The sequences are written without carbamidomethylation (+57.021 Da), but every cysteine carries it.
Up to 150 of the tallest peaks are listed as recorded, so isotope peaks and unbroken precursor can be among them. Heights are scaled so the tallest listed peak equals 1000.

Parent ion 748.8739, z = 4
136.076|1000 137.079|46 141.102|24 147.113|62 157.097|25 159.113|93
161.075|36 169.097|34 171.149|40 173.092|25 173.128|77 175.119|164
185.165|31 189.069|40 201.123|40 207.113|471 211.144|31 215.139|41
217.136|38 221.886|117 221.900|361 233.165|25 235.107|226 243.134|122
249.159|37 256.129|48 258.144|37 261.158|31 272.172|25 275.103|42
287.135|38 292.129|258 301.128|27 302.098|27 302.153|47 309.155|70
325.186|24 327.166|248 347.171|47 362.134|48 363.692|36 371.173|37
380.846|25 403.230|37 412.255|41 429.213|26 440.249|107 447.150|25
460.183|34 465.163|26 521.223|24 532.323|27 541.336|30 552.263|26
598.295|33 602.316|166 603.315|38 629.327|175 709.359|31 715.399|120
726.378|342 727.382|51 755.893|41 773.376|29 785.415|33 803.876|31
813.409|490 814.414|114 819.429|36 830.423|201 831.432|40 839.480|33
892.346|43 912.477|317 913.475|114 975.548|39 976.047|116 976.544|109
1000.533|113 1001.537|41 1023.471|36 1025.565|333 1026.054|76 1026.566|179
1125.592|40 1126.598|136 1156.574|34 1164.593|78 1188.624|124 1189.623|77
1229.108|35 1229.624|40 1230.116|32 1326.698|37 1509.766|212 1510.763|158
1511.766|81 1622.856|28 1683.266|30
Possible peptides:
1. YAGMLEYDGELKLPSHYLVSPPEIDR [99%]
PTMs: none; Calculated monoisotopic mass: 2991.4688 Da; Mass error: -0.8 ppm; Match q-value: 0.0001; Source protein: 2,3-bisphosphoglycerate-independent phosphoglycerate mutase (KK1_036212, A0A151RIP9); Position in protein: 267-292; Observed mass: 2991.466 Da; Stretches of unproven order: Y1-A2, M4-L5, Y7-K12, P14-H16, P22-E23, I24-D25
Fragment assignments: 136.076 imm. Y, 137.079 imm. Y M+1, 161.075 int GM-CO, 175.119 y1, 189.069 int GM, 207.113 a2, 211.144 int LP, 215.139 int LE-CO, 235.107 b2, 243.134 int LE, 292.129 b3, 301.128 int HY, 302.098 int DGE, 302.153 int GML, 363.692 y6^2, 403.230 y3, 465.163 int EYDG, 521.223 int LEYD, 552.263 int PPEID, 598.295 int PSHYL, 629.327 y5, 726.378 y6, 727.382 y6 M+1, 813.409 y7, 814.414 y7 M+1, 912.477 y8, 913.475 y8 M+1, 1025.565 y9, 1026.566 y9 M+1, 1164.593 y20^2, 1188.624 y10, 1189.623 y10 M+1, 1229.108 y21^2, 1509.766 y13, 1510.763 y13 M+1, 1511.766 y13 M+2, 1622.856 y14

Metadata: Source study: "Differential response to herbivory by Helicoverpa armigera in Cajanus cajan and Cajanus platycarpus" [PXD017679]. The sample analysed here came from Cajanus cajan. Sample conditions: material: leaf. The protein sample was treated with trypsin for digestion. Source instrument: Q Exactive HF.